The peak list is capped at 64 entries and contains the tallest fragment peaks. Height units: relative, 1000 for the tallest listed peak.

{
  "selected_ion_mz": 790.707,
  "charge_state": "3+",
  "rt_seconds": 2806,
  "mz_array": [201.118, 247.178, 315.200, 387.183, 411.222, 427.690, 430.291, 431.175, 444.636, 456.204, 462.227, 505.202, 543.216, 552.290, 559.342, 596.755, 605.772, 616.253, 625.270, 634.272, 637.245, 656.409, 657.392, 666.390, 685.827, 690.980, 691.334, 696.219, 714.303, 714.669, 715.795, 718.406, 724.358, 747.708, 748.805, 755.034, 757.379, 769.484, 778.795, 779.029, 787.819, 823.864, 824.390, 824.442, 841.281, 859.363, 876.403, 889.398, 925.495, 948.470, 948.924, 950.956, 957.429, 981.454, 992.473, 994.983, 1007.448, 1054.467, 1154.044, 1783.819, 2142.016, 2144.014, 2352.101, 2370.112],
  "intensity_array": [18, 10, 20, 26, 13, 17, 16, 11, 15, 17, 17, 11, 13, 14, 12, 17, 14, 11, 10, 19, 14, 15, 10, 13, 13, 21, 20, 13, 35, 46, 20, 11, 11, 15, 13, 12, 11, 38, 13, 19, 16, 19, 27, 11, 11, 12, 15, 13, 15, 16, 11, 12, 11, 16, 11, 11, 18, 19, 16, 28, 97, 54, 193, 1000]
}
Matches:
- EVASSLHMSHMGC(cam)SSLPEALVK (0.90)
Modified residues: carbamidomethylation on C13; Bonds covered: 10 of 21; Order not shown by the fragments: E1-V2, A3-S4, S5-L6, M8-M11, E18-K22
Peaks accounted for: 387.183 = b4+, 456.204 = b5-H2O+, 552.290 = y10++, 559.342 = y5+, 596.755 = b11-H2O++, 605.772 = b11++, 625.270 = b12-H2O++, 634.272 = b12++, 656.409 = y6+, 714.303 = b13++, 714.669 = y20+++, 724.358 = b7+, 748.805 = b14-H2O++, 769.484 = y7+, 992.473 = y18++, 1783.819 = y16+, 2142.016 = y20+, 2370.112 = prec+

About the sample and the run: Protease for the digest: trypsin.